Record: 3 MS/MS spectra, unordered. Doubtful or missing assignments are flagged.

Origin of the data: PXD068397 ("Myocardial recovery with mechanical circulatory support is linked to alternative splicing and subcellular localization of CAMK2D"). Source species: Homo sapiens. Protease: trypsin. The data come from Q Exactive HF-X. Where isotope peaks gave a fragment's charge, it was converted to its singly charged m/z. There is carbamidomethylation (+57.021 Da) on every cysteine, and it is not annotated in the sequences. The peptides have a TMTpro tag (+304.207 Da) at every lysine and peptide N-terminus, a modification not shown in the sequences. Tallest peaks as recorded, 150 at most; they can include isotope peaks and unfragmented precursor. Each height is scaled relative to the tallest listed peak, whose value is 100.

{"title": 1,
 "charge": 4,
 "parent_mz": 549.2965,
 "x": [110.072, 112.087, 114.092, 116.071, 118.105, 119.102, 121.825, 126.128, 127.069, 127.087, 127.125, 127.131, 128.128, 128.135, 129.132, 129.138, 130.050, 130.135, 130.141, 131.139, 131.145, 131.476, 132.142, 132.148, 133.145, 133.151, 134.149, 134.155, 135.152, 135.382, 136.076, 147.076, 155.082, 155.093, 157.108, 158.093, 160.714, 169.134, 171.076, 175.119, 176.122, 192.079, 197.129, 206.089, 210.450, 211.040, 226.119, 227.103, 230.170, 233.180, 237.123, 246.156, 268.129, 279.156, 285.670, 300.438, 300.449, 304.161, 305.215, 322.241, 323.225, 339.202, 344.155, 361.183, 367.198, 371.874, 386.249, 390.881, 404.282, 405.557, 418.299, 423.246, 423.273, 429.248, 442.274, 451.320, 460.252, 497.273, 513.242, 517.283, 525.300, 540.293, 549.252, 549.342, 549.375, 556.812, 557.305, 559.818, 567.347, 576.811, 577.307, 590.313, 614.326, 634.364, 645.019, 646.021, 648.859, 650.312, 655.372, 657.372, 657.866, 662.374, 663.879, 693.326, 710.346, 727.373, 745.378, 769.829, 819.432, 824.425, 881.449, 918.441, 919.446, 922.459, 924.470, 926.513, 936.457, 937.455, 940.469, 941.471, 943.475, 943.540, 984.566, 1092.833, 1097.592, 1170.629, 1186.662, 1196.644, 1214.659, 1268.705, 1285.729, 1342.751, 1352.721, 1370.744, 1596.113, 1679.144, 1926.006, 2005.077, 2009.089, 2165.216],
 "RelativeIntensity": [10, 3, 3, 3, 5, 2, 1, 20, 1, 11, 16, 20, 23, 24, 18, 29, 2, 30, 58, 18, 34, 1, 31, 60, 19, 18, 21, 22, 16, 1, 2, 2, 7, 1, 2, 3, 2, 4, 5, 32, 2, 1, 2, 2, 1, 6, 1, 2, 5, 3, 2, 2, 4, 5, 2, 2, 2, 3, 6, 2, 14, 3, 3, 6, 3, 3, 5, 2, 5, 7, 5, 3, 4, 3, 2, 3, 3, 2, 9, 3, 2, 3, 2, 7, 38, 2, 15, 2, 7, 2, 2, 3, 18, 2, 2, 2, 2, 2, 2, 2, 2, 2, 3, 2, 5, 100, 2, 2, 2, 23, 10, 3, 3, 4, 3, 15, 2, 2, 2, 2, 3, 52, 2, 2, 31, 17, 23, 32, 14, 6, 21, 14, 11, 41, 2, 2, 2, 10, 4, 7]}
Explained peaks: 175.119 (y1 +R) | 304.161 (y2 +E) | 361.183 (y3 +G) | 460.252 (y4 +V) | 557.305 (y5 +P) | 279.156 (y5^2) | 614.326 (y6 +G) | 727.373 (y7 +P[Oxidation]) | 824.425 (y8 +P) | 881.449 (y9 +G) | 386.249 (b4^2) | 943.540 (b6 +GD) | 371.874 (b8^3 +P[Oxidation]G) | 1214.659 (b9 +T) | 405.557 (b9^3) | 657.372 (b10^2 +V) | 1370.744 (b11 +G) | 819.432 (b14^2 +PP[Oxidation]G) | 157.108 (y1-18) | 158.093 (y1-17) | 344.155 (y3-17) | 710.346 (y7-17) | 926.513 (b6-17) | 1196.644 (b9-18) | 648.859 (b10-17^2) | 1186.662 (a9) | 1342.751 (a11) | 1097.592 (precursor^2) | 127.087 (GP-28 internal) | 155.082 (GP internal) | 169.134 (PV-28 internal) | 171.076 (P[Oxidation]G internal) | 197.129 (PV internal) | 268.129 (GPP[Oxidation] internal) | 367.198 (VGPP[Oxidation] internal) | 112.087 (Imm-R-17) | 305.215 (tag ion) | 126.128 (reporter) | 127.125 (reporter) | 127.131 (reporter) | 128.128 (reporter) | 128.135 (reporter) | 129.132 (reporter) | 129.138 (reporter) | 130.135 (reporter) | 130.141 (reporter) | 131.139 (reporter) | 131.145 (reporter) | 132.142 (reporter) | 132.148 (reporter) | 133.145 (reporter) | 133.151 (reporter) | 134.149 (reporter) | 134.155 (reporter) | 135.152 (reporter) | 176.122 (y1+i)
Peptide call: RGPRGDP[Oxidation]GTVGPP[Oxidation]GPVGER
Chance of being right: 70%
Close rivals: none

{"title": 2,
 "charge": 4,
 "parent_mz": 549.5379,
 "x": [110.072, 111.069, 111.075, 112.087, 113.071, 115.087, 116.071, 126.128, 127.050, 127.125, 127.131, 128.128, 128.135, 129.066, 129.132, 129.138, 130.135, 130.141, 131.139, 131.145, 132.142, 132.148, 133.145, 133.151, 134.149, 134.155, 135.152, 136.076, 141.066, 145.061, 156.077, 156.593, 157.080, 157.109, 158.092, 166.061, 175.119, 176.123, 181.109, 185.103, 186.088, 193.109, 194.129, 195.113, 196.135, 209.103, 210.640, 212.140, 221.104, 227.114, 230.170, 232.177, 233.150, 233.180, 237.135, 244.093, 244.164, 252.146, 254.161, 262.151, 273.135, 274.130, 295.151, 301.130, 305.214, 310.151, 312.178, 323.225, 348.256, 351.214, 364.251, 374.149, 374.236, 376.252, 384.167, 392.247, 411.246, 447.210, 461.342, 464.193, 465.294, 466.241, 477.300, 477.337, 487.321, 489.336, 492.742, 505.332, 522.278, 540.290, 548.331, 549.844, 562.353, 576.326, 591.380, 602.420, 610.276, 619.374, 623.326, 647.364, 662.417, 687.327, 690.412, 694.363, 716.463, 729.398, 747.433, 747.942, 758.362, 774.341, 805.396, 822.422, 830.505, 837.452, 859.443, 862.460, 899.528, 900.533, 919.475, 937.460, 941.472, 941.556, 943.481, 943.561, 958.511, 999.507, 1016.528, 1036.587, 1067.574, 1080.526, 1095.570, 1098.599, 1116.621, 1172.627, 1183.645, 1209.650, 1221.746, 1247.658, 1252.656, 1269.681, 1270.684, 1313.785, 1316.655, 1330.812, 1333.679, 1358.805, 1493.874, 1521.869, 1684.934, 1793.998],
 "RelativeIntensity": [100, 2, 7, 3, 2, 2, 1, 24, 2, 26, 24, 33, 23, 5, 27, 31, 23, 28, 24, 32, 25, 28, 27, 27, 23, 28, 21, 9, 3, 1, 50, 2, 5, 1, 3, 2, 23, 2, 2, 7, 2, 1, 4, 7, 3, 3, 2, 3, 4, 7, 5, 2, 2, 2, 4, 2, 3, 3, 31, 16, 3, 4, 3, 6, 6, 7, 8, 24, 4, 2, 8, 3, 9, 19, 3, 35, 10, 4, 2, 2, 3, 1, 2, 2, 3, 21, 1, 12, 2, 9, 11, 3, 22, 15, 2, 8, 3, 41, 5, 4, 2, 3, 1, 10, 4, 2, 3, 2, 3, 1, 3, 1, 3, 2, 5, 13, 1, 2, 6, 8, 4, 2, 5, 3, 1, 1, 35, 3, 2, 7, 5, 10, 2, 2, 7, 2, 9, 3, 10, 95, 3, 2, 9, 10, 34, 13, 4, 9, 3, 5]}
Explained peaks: 175.119 (y1 +R) | 312.178 (y2 +H) | 156.593 (y2^2) | 411.246 (y3 +V) | 540.290 (y4 +E) | 687.327 (y5 +M[Oxidation]) | 758.362 (y6 +A) | 1080.526 (y9 +PPQ) | 1333.679 (y11 +PR) | 392.247 (b1 +S) | 505.332 (b2 +L) | 562.353 (b3 +G) | 619.374 (b4 +G) | 690.412 (b5 +A) | 747.433 (b6 +G) | 862.460 (b7 +D) | 157.109 (y1-18) | 158.092 (y1-17) | 295.151 (y2-17) | 522.278 (y4-18) | 623.326 (y5-64) | 694.363 (y6-64) | 822.422 (y7-64) | 919.475 (y8-64) | 1016.528 (y9-64) | 1172.627 (y10-64) | 1269.681 (y11-64) | 1316.655 (y11-17) | 487.321 (b2-18) | 364.251 (a1) | 477.337 (a2) | 591.380 (a4) | 662.417 (a5) | 186.088 (GGA internal) | 244.093 (AGD internal) | 351.214 (PRP internal) | 466.241 (DPRP internal) | 576.326 (PRPPQ internal) | 647.364 (PRPPQA internal) | 110.072 (Imm-H) | 112.087 (Imm-R-17) | 305.214 (tag ion) | 126.128 (reporter) | 127.125 (reporter) | 127.131 (reporter) | 128.128 (reporter) | 128.135 (reporter) | 129.132 (reporter) | 129.138 (reporter) | 130.135 (reporter) | 130.141 (reporter) | 131.139 (reporter) | 131.145 (reporter) | 132.142 (reporter) | 132.148 (reporter) | 133.145 (reporter) | 133.151 (reporter) | 134.149 (reporter) | 134.155 (reporter) | 135.152 (reporter) | 111.075 (Imm-H+i) | 176.123 (y1+i) | 1270.684 (y11-64+i)
Peptide call: SLGGAGDPRPPQAM[Oxidation]EVHR
Chance of being right: 99%
Close rivals: none

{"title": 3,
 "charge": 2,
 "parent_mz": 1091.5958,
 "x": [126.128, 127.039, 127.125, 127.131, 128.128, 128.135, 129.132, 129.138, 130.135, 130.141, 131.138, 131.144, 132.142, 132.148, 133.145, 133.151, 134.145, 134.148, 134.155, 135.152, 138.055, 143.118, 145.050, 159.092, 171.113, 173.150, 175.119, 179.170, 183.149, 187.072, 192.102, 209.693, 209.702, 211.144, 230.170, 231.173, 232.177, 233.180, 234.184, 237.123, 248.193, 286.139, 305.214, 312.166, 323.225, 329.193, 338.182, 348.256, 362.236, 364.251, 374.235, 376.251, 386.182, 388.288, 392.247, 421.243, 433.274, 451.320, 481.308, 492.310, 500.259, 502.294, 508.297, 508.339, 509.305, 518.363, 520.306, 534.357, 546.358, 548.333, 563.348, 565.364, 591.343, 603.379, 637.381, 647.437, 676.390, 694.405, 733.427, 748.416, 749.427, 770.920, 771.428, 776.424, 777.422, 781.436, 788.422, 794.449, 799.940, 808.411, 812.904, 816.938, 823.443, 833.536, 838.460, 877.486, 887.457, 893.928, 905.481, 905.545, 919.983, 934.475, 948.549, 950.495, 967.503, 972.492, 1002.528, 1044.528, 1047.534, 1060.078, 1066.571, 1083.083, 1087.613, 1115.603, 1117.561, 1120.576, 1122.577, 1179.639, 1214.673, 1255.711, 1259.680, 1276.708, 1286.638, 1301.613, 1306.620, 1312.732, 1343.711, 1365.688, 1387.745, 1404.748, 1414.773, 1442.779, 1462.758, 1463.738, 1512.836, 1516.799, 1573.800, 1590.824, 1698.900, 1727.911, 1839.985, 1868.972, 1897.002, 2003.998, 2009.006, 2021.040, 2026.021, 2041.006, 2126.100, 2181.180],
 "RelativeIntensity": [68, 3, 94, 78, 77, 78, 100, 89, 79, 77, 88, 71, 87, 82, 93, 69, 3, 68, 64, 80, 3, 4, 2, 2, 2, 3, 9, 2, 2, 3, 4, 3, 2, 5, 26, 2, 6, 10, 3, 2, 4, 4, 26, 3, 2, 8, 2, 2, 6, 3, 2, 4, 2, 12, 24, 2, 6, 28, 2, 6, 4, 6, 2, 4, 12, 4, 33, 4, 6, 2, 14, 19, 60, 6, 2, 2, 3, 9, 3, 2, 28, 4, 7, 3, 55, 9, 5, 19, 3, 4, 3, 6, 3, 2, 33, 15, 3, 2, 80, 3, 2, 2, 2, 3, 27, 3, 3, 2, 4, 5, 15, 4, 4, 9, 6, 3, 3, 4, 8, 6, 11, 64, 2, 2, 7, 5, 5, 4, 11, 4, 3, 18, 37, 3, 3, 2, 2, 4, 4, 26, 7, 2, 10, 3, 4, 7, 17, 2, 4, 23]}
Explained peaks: 451.320 (y1 +K) | 565.364 (y2 +N) | 694.405 (y3 +E) | 781.436 (y4 +S) | 838.460 (y5 +G) | 967.503 (y6 +E) | 1066.571 (y7 +V) | 1276.708 (y9 +PL) | 392.247 (b1 +S) | 520.306 (b2 +Q) | 591.343 (b3 +A) | 777.422 (b4 +W) | 905.481 (b5 +Q) | 1002.528 (b6 +P) | 548.333 (y2-17) | 676.390 (y3-18) | 1259.680 (y9-17) | 1387.745 (y10-17) | 502.294 (b2-18) | 364.251 (a1) | 492.310 (a2) | 563.348 (a3) | 749.427 (a4) | 877.486 (a5) | 2181.180 (precursor) | 183.149 (PL-28 internal) | 187.072 (EG internal) | 211.144 (PL internal) | 286.139 (VEG internal) | 386.182 (QAW internal) | 159.092 (Imm-W) | 305.214 (tag ion) | 126.128 (reporter) | 127.125 (reporter) | 127.131 (reporter) | 128.128 (reporter) | 128.135 (reporter) | 129.132 (reporter) | 129.138 (reporter) | 130.135 (reporter) | 130.141 (reporter) | 131.138 (reporter) | 131.144 (reporter) | 132.142 (reporter) | 132.148 (reporter) | 133.145 (reporter) | 133.151 (reporter) | 134.145 (reporter) | 134.148 (reporter) | 134.155 (reporter) | 135.152 (reporter)
Peptide call: SQAWQPLVEGSENK at M+1
Chance of being right: 99%
Close rivals: none